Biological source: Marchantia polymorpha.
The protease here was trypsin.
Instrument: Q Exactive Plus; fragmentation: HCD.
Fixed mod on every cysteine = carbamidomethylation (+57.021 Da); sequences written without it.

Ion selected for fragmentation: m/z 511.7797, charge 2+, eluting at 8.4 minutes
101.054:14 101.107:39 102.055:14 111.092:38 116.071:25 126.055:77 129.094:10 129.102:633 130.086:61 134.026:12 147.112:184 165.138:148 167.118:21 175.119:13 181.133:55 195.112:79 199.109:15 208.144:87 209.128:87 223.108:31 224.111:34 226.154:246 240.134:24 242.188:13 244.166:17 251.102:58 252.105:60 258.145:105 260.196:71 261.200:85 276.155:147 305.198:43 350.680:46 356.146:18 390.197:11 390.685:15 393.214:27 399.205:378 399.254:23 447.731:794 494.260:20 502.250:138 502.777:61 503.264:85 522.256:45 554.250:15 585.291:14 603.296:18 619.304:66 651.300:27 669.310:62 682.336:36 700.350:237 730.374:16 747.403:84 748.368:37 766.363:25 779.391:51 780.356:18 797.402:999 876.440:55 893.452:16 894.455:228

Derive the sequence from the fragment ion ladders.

The neutral mass of the precursor (m/z 511.7797, 2+) is 1021.545 Da.

Stepping through the y ions from the C-terminus, beginning from water plus a proton (19.018):
y1 147.112: +128.094 = K
y2 276.155: +129.043 = E
y4 502.250: +226.095 = a mass that would fit E + P
y5 603.296: +101.046 = T
y6 700.350: +97.054 = P
y7 797.402: +97.052 = P
y8 894.455: +97.053 = P
From the final y ion to the whole peptide (MH+): 128.10 = K

For the b series, read from the N-terminus and start from a proton (1.007):
b2 226.154: +225.147 = a mass that would fit K + P
b(n) 747.403: +521.249 = a gap, not read here
b(n) 876.440: +129.037 = E
From the last b ion to the whole peptide (MH+ - H2O): 128.10 = K

So far the sequence reads KPPPT[226.095]EK, with masses in place of the unread parts.

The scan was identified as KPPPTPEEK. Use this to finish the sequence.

226.095 Da is PE, whose residues add up to 226.095.
The peptide's calculated mass is 1021.544 Da.

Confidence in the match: very high
Fragment ions:
y1: 147.11
y2: 276.16
y4: 502.25
y5: 603.30
y6: 700.35
y6(2+): 350.68
y7: 797.40
y7(2+): 399.21
y8: 894.46
y8(2+): 447.73
b2: 226.15
b7: 747.40
b8: 876.44
y1-H2O: 129.10
y1-NH3: 130.09
y2-H2O: 258.15
y5-H2O: 585.29
y6-H2O: 682.34
y7-H2O: 779.39
y7-H2O(2+): 390.20
b2-H2O: 208.14
b2-NH3: 209.13
b3-H2O: 305.20
b7-NH3: 730.37
a1: 101.11
precursor-H2O(2+): 502.78
precursor-NH3(2+): 503.26
int(PP-CO): 167.12
int(PP): 195.11
int(PT): 199.11
int(PEE): 356.15
int(PPPT): 393.21
int(PPTPE): 522.26
int(PPPTPE): 619.30
int(PPTPEE): 651.30
imm E: 102.06